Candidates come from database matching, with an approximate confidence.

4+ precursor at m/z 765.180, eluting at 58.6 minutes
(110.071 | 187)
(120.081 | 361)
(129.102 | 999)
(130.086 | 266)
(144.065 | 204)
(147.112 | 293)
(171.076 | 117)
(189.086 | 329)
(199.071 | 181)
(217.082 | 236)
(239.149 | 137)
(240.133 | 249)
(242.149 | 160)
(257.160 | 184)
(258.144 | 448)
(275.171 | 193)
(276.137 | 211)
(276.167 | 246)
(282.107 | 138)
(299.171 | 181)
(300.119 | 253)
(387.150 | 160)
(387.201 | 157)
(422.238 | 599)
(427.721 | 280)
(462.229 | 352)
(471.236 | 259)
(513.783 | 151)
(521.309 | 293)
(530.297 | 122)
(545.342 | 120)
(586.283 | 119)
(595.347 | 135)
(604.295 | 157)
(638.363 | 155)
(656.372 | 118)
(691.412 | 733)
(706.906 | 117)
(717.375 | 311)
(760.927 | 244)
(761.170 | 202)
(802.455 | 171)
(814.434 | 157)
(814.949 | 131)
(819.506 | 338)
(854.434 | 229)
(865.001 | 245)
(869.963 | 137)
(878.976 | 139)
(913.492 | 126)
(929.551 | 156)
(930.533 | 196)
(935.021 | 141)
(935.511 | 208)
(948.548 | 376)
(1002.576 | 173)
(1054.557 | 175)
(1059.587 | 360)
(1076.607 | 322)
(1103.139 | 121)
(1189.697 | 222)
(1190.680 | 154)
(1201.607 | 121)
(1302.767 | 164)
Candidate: DTTSKAIHSIFKNAIQLLQEKGLVFQK
Est. probability: 99%
Mods: none
Formula: C139H229N37O40
Calculated mass: 3056.7023 Da
Matched intensity: 77%
Bond coverage: 19 of 26
Protein: CST complex subunit STN1 (STN1, Q9H668)
Protein's organism: Homo sapiens
Precursor neutral mass: 3056.691 Da
Residues the ladder does not order: D1-T2, T3-A6, N13-I15, G22-L23
Fragment assignments: y(1)-H2O (129.102), y(6) (691.412), y(3) (422.238), y(2)-NH3 (258.144), y(8) (948.548), imm(F) (120.081), y(9)-NH3 (1059.587), b(9)-H2O 2+ (462.229), y(7) (819.506), a(2) (189.086), y(9) (1076.607), b(7) (717.375), y(4) (521.309), y(1) (147.112), b(8) 2+ (427.721), y(1)-NH3 (130.086), b(9) 2+ (471.236), b(3)-H2O (300.119), y(15) 2+ (865.001), prec-NH3 4+ (760.927), b(2) (217.082), b(8) (854.434), y(10) (1189.697), y(8)-H2O (930.533), y(2) (275.171), imm(H) (110.071), y(2)-H2O (257.160), int. NAI (299.171), b(2)-H2O (199.071), b(10) (1054.557), y(17) 2+ (1002.576), y(11) (1302.767), b(4)-H2O (387.150), int. IQ (242.149), b(6) (604.295), b(15) 2+ (814.434), b(17) 2+ (935.021), b(16)-NH3 2+ (869.963), y(10) 2+ (595.347), y(9)-NH3 2+ (530.297), b(11) (1201.607), b(6)-H2O (586.283), y(12)-H2O 2+ (706.906)

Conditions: Species of origin: Homo sapiens. Proteins were proteolysed with trypsin. The technique used to fragment the peptides was HCD.